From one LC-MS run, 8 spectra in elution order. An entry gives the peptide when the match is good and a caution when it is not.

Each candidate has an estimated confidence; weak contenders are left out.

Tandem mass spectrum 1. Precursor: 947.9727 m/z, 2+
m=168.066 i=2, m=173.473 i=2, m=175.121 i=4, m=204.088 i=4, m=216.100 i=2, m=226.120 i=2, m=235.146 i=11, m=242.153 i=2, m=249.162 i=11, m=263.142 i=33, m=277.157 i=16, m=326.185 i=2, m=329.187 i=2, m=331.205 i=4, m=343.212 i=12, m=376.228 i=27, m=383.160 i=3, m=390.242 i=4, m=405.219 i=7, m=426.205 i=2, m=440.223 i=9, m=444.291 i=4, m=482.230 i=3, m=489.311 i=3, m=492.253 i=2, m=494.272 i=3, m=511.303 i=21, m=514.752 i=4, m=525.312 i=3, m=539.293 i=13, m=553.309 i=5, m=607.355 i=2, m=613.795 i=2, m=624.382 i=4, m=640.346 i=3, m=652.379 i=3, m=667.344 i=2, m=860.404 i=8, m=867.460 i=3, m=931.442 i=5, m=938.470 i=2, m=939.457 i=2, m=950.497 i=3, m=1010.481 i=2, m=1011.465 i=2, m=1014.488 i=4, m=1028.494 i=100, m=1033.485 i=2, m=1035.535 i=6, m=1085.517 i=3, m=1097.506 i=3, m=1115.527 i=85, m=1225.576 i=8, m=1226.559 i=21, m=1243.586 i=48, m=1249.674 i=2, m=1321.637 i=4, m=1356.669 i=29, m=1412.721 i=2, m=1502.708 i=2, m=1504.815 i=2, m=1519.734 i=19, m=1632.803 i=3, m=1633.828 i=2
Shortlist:
1. VYIYLQSPAGM(+31.99)EPAPAR - 90%
Monoisotopic mass: 1893.9295 Da | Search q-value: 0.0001
Fragment assignments: 175.121 y1 | 216.100 QS internal | 226.120 PAG internal | 235.146 a2 | 242.153 LQ internal | 249.162 YI-CO internal | 263.142 b2 | 277.157 YI internal | 326.185 y3-NH3 | 329.187 LQS internal | 343.212 y3 | 376.228 b3 | 390.242 IYL internal | 405.219 YLQ internal | 440.223 YIY internal | 492.253 YLQS internal | 494.272 y5-NH3 | 511.303 y5 | 514.752 y10++ | 539.293 b4 | 553.309 YIYL internal | 624.382 a5 | 640.346 y6 | 652.379 b5 | 860.404 y8 | 867.460 b7 | 931.442 y9 | 939.457 parent-NH3++ | 1010.481 y10-H2O | 1011.465 y10-NH3 | 1028.494 y10 | 1097.506 y11-H2O | 1115.527 y11 | 1225.576 y12-H2O | 1226.559 y12-NH3 | 1243.586 y12 | 1356.669 y13 | 1502.708 y14-NH3 | 1519.734 y14 | 1632.803 y15

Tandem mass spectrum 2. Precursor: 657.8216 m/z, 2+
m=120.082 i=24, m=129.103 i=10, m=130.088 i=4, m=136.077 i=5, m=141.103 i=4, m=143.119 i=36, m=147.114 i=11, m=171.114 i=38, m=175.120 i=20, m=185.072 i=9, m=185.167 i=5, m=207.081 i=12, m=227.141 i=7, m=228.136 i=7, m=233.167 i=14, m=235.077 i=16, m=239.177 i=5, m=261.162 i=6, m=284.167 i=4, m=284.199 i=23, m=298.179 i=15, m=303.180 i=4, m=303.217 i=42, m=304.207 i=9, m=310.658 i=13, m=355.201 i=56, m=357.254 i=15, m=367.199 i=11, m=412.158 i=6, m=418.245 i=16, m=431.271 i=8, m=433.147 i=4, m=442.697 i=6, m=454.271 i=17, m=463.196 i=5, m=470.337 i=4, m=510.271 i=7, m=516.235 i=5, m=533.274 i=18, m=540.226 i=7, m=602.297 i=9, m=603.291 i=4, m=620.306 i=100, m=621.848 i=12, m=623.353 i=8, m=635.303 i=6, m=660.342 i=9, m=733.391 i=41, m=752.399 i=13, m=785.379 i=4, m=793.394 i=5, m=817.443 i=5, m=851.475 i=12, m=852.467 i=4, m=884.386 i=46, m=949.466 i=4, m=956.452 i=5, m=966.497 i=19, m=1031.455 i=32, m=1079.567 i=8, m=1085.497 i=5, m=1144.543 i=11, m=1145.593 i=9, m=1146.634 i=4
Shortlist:
1. AVLFC(+47.98)LSDDKR - 90%
Monoisotopic mass: 1313.6286 Da | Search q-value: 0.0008 | Protein match: Cofilin-2 (CFL2, Q5G6V9) | Species: Sus scrofa
Fragment assignments: 120.082 immonium F | 143.119 a2 | 171.114 b2 | 175.120 y1 | 233.167 LF-CO internal | 261.162 LF internal | 284.199 b3 | 303.217 y2 | 310.658 y5++ | 367.199 y6++ | 412.158 LFC(+47.98) internal | 418.245 y3 | 431.271 b4 | 442.697 y7++ | 516.235 y8++ | 533.274 y4 | 602.297 y5-H2O | 620.306 y5 | 733.391 y6 | 884.386 y7 | 1031.455 y8 | 1144.543 y9

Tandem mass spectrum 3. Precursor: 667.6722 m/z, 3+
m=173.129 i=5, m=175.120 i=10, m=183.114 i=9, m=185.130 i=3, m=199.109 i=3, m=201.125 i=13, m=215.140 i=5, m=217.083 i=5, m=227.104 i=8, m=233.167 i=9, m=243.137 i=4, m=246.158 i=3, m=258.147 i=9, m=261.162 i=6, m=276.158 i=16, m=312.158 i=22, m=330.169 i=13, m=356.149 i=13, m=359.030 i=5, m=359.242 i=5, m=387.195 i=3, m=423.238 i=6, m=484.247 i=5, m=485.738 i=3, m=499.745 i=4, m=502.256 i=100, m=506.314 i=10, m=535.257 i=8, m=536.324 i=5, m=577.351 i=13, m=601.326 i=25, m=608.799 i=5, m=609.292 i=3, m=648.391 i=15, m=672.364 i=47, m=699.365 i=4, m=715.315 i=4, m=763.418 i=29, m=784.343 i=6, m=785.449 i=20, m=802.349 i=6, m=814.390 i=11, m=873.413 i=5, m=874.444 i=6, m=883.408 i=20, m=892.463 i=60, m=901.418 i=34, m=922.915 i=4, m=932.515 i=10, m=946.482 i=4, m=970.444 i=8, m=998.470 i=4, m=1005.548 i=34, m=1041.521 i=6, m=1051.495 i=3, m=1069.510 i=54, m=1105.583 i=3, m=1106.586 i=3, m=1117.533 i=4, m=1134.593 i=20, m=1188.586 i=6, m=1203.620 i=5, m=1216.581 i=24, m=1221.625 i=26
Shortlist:
1. VSVHLM(+31.99)DSPAFLAVPEEK - 90%
Monoisotopic mass: 1999.9925 Da | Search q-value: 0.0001
Fragment assignments: 185.130 LA internal | 199.109 PE-CO internal | 227.104 PE internal | 233.167 FL-CO internal | 258.147 y2-H2O | 261.162 FL internal | 276.158 y2 | 356.149 PEE internal | 387.195 y3-H2O | 423.238 b4 | 484.247 y4-H2O | 499.745 b9++ | 502.256 y4 | 535.257 b10++ | 536.324 b5 | 601.326 y5 | 608.799 b11++ | 672.364 y6 | 785.449 y7 | 814.390 b7 | 883.408 b8-H2O | 901.418 b8 | 932.515 y8 | 998.470 b9 | 1041.521 a10 | 1051.495 b10-H2O | 1069.510 b10 | 1188.586 a11 | 1216.581 b11

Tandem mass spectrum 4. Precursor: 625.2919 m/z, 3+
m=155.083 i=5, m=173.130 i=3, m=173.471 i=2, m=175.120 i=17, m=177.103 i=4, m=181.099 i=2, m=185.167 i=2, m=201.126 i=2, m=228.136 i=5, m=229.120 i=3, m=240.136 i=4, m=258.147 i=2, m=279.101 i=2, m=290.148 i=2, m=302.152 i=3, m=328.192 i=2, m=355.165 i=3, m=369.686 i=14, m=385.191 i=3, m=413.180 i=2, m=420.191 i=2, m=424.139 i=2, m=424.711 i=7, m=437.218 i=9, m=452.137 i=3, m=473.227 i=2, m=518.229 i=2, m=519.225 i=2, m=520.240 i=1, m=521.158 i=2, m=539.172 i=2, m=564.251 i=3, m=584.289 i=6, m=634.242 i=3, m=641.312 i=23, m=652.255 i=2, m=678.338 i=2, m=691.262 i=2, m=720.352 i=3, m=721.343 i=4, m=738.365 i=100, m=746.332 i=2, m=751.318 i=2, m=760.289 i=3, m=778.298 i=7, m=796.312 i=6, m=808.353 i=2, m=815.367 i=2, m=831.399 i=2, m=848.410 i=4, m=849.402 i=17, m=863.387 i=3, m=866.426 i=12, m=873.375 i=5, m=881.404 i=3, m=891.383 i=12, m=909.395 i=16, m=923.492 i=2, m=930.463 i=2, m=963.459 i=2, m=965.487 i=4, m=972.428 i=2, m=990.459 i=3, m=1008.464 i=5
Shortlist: no peptide assigned

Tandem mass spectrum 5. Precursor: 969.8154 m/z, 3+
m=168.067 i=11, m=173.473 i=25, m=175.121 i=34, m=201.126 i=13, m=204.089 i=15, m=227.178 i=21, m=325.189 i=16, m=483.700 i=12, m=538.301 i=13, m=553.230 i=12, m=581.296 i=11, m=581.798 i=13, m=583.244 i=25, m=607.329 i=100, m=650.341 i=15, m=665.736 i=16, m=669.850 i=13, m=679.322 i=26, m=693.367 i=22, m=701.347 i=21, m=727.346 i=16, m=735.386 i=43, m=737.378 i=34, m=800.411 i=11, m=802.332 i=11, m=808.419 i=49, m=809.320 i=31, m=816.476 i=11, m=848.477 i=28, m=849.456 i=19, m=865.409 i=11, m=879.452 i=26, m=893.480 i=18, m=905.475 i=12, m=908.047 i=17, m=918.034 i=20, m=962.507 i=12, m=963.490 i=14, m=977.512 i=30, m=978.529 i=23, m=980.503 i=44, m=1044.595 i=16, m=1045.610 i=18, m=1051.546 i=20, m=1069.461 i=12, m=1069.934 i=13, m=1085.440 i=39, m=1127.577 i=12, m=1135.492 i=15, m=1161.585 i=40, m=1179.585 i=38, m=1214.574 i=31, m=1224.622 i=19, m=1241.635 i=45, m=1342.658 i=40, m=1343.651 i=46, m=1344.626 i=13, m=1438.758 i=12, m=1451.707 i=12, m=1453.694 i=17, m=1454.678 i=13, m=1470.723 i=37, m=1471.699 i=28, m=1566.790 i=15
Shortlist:
1. KASYSGVSLFSNPVQYW(+15.99)EIQPSTFR - 85%
2. another sequence or form - 15%
Monoisotopic mass: 2906.4239 Da | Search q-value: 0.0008
Fragment assignments: 175.121 y1 | 325.189 PVQ internal | 581.296 y9-H2O++ | 581.798 y9-NH3++ | 607.329 y5 | 669.850 b13++ | 693.367 b7 | 727.346 y11-NH3++ | 735.386 y6 | 848.477 y7 | 893.480 b9 | 977.512 y8 | 1127.577 b11 | 1161.585 y9-H2O | 1179.585 y9 | 1224.622 b12-NH3 | 1241.635 b12 | 1342.658 y10 | 1343.651 y10 isotope | 1453.694 y11-NH3 | 1470.723 y11

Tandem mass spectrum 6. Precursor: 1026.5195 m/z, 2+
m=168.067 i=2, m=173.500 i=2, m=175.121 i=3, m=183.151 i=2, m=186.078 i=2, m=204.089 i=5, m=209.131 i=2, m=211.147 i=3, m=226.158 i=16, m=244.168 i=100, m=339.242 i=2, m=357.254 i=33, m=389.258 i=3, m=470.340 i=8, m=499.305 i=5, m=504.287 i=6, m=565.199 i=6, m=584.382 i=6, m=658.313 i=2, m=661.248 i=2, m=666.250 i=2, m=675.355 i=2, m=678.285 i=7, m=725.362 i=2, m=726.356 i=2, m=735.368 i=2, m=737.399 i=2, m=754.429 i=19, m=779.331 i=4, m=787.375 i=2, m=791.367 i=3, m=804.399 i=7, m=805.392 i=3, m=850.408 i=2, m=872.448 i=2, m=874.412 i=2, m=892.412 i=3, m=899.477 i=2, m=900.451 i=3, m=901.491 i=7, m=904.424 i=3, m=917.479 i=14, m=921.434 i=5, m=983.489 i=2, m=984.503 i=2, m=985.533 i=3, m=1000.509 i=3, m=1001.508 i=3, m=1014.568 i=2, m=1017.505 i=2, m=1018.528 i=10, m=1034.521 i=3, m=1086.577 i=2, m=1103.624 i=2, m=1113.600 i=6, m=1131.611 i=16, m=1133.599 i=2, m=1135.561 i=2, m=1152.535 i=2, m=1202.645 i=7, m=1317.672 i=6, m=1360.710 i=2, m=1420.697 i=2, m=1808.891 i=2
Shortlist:
1. KFLDGNELTLADC(+47.98)NLLPK - 90%
Monoisotopic mass: 2051.0245 Da | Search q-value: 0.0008
Fragment assignments: 183.151 LP-CO internal | 211.147 LP internal | 226.158 y2-H2O | 244.168 y2 | 339.242 y3-H2O | 357.254 y3 | 389.258 b3 | 470.340 y4 | 504.287 b4 | 584.382 y5 | 658.313 b6-NH3 | 675.355 b6 | 735.368 y6 | 787.375 b7-NH3 | 804.399 b7 | 850.408 y7 | 899.477 b8-H2O | 900.451 b8-NH3 | 904.424 y8-NH3 | 917.479 b8 | 921.434 y8 | 1000.509 b9-H2O | 1001.508 b9-NH3 | 1017.505 parent-H2O++ | 1018.528 b9 | 1034.521 y9 | 1103.624 a10 | 1113.600 b10-H2O | 1131.611 b10 | 1135.561 y10 | 1202.645 b11 | 1317.672 b12 | 1808.891 b16

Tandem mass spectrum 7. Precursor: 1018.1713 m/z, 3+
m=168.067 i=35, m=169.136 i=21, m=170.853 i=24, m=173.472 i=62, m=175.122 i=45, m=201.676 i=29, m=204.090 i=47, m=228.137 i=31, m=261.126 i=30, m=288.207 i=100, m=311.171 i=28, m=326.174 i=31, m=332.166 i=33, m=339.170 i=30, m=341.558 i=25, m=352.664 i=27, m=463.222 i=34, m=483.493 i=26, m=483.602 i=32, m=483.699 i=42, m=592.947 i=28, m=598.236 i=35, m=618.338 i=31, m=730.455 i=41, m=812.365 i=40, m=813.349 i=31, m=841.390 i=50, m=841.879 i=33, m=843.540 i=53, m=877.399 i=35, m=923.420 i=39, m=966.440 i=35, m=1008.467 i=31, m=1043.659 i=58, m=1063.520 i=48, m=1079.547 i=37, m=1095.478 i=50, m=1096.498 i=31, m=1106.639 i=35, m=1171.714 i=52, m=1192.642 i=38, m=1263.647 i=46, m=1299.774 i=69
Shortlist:
1. M(+15.99)IALYDNEEVGSESAQGAQSLLTELVLR - 90%
Monoisotopic mass: 3051.5070 Da | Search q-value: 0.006
Fragment assignments: 175.122 y1 | 261.126 b2 | 288.207 y2 | 332.166 b3 | 463.222 ALYD internal | 730.455 y6 | 843.540 y7 | 966.440 b8 | 1043.659 y9 | 1095.478 b9 | 1171.714 y10 | 1299.774 y12

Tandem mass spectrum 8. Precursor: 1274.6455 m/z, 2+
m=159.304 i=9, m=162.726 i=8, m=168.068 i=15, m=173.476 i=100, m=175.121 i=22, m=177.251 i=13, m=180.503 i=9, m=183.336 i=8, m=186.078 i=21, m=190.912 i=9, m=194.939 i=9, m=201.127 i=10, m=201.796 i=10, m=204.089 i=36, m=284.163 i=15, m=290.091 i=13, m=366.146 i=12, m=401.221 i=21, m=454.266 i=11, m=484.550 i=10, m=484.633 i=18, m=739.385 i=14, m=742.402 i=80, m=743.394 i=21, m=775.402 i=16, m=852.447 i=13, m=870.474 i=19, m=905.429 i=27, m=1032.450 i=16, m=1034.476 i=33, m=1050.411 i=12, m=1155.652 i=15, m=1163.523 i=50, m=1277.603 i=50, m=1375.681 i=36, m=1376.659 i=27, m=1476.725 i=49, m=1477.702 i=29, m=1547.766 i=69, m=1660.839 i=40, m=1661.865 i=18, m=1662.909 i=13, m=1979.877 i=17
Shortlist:
1. LSTVASTDILATVLEEM(+31.99)PPFPER - 90%
Monoisotopic mass: 2547.2778 Da | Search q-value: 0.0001
Fragment assignments: 175.121 y1 | 201.127 b2 | 284.163 b3-H2O | 401.221 y3 | 742.402 y6 | 775.402 b8 | 870.474 b9-H2O | 905.429 y7 | 1034.476 y8 | 1155.652 b12-H2O | 1163.523 y9 | 1375.681 y11 | 1476.725 y12 | 1547.766 y13 | 1660.839 y14

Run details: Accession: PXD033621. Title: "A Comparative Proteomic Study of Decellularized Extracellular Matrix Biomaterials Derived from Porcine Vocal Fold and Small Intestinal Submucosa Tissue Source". The sample derives from Sus scrofa. Sample conditions: material: small intestinal submucosa; treatment: decellularized (commercial). The digest was prepared with trypsin. MS/MS acquired on Orbitrap Fusion.